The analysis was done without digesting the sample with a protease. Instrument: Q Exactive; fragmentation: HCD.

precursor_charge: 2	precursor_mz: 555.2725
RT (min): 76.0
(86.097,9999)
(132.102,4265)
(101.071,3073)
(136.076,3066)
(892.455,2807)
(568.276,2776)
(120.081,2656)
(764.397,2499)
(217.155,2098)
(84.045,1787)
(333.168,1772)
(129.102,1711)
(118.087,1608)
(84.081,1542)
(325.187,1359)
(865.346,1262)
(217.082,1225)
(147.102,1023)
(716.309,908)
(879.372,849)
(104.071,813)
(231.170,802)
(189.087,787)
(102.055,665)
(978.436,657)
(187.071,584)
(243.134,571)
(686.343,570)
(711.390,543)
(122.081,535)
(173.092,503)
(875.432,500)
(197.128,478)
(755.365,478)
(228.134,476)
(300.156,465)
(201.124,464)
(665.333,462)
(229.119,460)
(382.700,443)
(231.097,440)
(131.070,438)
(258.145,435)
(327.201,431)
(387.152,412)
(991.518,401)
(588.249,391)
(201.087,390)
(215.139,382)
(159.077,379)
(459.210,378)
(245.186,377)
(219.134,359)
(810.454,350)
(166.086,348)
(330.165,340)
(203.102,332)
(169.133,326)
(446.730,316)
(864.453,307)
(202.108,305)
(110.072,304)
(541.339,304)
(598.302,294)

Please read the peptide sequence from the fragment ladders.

The precursor, m/z 555.2725 with charge state 2+, has neutral mass 1108.530 Da.

b series, read from the N-terminus, beginning at a proton (1.007):
b2 217.082: +216.075 = a gap that could be C + L/I, or D + T, or E + S
b3 330.165: +113.083 = L/I
b4 459.210: +129.045 = E
b5 588.249: +129.039 = E
b6 716.309: +128.060 = Q
b7 879.372: +163.063 = Y
b8 978.436: +99.064 = V
Beyond the last b ion, up to the whole peptide (MH+, less water): 113.09 = L/I

Putting the steps together: <gap 216.075>LEEQYVL. This is not a full sequence. L is written for L/I.

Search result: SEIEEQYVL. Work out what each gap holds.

216.075 = SE (calculated 216.075)
Calculated mass 1108.529 Da; observed 1108.530 Da.

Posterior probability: 99%
Assigned peaks: 84.045 -> immonium E-18; 86.097 -> immonium L/I; 101.071 -> immonium Q; 102.055 -> immonium E; 132.102 -> y1; 136.076 -> immonium Y; 189.087 -> a2; 217.082 -> b2; 231.170 -> y2; 330.165 -> b3; 387.152 -> internal EEQ; 459.210 -> b4; 588.249 -> b5; 716.309 -> b6; 879.372 -> b7; 978.436 -> b8
Probably co-isolated: KEYFPVQVV/2 at m/z 554.81, with 118.087 -> y1; 217.155 -> y2; 258.145 -> b2; 568.276 -> b4; 665.333 -> b5; 764.397 -> b6; 892.455 -> b7; 991.518 -> b8